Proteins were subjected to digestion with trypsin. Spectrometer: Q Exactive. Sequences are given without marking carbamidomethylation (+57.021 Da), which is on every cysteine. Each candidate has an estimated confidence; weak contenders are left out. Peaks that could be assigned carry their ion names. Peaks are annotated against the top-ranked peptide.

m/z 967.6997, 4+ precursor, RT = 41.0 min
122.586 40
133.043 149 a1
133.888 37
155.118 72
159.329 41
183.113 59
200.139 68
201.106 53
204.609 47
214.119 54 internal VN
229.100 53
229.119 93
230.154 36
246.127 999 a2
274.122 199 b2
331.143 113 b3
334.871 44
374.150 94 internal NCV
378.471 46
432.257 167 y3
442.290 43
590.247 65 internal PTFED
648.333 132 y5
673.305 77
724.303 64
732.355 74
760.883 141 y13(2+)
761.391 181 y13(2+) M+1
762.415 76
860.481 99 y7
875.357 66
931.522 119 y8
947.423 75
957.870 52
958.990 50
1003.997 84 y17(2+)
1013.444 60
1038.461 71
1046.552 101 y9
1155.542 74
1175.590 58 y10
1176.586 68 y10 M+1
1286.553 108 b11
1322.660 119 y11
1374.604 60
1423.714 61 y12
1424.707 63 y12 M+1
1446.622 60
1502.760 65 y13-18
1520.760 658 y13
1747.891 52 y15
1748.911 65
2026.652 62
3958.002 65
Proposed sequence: CLGGEWSRPQDCISTNCVNLPTFEDAVLTDREK
Conf.: strong, 90%
Modifications: only the fixed ones | Theoretical neutral mass: 3866.7662 Da | Mass error: +0.9 ppm | Residues the ladder does not order: C1-L2, G4-D11, C12-N16, C17-V18, N19-L20, V27-L28, T29-D30, R31-K33